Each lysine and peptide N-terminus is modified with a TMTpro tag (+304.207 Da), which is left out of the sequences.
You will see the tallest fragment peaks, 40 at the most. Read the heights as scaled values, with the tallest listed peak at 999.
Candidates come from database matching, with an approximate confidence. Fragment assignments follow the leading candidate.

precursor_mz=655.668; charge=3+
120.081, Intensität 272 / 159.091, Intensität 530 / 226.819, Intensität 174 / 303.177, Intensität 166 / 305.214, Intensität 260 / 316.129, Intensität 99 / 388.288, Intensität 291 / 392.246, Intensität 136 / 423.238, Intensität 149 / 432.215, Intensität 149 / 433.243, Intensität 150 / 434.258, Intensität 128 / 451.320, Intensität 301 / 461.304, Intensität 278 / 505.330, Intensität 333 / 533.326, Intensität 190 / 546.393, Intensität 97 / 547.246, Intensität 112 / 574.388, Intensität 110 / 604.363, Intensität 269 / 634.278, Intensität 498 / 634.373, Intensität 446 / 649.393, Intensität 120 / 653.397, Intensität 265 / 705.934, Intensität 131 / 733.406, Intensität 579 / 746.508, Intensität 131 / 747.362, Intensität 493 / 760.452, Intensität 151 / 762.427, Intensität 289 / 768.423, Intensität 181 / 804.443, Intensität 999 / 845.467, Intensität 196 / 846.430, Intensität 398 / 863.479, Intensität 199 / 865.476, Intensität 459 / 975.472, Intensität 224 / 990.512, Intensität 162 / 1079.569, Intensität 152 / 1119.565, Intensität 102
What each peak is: 303.177 -> y2, 432.215 -> y3, 547.246 -> y4, 634.278 -> y5, 747.362 -> y6, 846.430 -> y7, 975.472 -> y8, 434.258 -> b1, 533.326 -> b2, 604.363 -> b3, 733.406 -> b4, 804.443 -> b5, 990.512 -> b6, 1119.565 -> b7, 505.330 -> a2, 316.129 -> internal WE, 159.091 -> Imm-W, 305.214 -> intact tag
Proposed sequence: EVAEAWEVLSDEQR (confidence 0.99)
Bonds covered: 12 of 13 | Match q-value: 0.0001 | Neutral mass: 1963.982 Da

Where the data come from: The proteins were cleaved with trypsin. The instrument used was Orbitrap Fusion Lumos.